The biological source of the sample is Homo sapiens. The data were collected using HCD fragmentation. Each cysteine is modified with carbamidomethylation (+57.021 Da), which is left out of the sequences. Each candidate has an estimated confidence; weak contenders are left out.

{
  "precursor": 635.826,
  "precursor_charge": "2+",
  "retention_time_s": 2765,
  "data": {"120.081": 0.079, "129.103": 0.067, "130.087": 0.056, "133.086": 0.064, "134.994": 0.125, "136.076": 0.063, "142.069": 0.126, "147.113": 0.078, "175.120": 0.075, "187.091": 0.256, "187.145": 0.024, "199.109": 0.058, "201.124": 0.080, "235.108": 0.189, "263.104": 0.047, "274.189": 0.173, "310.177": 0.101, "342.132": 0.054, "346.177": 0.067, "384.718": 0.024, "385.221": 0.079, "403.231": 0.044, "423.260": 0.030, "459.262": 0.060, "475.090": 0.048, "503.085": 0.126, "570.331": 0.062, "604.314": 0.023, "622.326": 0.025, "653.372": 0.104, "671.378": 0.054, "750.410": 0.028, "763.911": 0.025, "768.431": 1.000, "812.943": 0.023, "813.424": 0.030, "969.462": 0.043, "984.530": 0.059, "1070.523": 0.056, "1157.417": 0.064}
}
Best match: VTTSNN(+0.98)HIEVR, moderate, 65% / VTTSN(+0.98)NHIEVR, very low, 35%
The doubt is over which residue is modified.
Observed mass: 1269.637 Da
Fragment ions, taking the likeliest candidate: 175.120 = y1; 201.124 = b2; 274.189 = y2; 385.221 = y3-18; 403.231 = y3; 653.372 = y5; 1070.523 = y9